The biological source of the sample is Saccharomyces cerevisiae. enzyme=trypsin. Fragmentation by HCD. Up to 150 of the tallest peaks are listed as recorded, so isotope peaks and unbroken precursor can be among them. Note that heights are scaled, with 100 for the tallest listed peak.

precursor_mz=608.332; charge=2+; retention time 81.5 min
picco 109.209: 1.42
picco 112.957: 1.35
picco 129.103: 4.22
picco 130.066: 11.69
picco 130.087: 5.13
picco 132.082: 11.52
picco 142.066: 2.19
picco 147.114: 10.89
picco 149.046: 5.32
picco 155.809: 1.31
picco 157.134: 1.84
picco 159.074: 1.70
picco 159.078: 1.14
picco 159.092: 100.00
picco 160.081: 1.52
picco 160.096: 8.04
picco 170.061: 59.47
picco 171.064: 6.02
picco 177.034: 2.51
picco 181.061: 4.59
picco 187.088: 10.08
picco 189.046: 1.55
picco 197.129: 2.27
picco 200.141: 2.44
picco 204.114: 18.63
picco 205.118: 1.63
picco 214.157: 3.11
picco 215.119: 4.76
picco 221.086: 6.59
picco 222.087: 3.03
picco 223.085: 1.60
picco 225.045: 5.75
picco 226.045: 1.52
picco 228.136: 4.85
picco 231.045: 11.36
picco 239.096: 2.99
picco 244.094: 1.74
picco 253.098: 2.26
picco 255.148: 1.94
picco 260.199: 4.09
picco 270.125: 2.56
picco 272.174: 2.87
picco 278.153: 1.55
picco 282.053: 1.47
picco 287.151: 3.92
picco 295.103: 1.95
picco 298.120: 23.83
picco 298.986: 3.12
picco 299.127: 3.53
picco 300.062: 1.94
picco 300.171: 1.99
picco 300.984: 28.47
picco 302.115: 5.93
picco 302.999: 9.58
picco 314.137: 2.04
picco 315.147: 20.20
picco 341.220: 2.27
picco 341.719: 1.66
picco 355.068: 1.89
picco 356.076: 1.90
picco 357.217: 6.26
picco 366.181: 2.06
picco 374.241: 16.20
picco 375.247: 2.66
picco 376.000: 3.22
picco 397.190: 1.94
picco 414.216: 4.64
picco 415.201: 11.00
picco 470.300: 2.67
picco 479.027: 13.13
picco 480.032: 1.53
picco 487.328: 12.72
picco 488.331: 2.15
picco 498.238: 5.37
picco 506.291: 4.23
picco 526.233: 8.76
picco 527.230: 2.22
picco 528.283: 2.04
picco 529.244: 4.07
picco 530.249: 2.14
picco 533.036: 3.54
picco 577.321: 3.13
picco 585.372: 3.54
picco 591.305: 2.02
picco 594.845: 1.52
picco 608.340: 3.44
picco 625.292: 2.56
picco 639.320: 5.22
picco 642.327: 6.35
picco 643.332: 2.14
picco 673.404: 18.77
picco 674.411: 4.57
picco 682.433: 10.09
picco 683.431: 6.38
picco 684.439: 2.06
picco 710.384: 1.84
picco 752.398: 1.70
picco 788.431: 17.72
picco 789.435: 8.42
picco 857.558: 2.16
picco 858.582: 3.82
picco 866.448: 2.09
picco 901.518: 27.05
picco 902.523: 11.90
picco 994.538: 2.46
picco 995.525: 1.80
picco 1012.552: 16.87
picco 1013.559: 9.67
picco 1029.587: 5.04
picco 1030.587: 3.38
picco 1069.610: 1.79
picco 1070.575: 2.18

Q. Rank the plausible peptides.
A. {"WQIDWLNLK": 0.99}

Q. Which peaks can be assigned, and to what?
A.
147.114: y1
260.199: y2
374.241: y3
487.328: y4
673.404: y5
788.431: y6
901.518: y7
1029.587: y8
315.147: b2
129.103: y1-H2O
130.087: y1-NH3
357.217: y3-NH3
470.300: y4-NH3
1012.552: y8-NH3
506.291: y8-H2O++
298.120: b2-NH3
526.233: b4-NH3
287.151: a2
200.141: internal LN-CO
228.136: internal LN
272.174: internal WL-CO
300.171: internal WL
302.115: internal DW
341.220: internal LNL
414.216: internal WLN
415.201: internal IDW
528.283: internal IDWL
529.244: internal DWLN
159.092: imm. W
160.096: imm. W iso1
375.247: y3 iso1
488.331: y4 iso1
530.249: internal DWLN iso1
674.411: y5 iso1
789.435: y6 iso1
902.523: y7 iso1
1013.559: y8-NH3 iso1
1030.587: y8 iso1

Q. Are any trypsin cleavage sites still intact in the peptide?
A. The peptide contains none.

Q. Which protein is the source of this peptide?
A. Mitochondrial inner membrane protease ATP23 (ATP23, P53722), residues 135 to 143.

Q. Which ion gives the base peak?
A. The peak at m/z 159.092 is imm. W: the immonium ion of tryptophan.

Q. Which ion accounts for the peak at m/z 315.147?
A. What appears at m/z 315.147 is b2, namely the first 2 residues (WQ), charge 1+.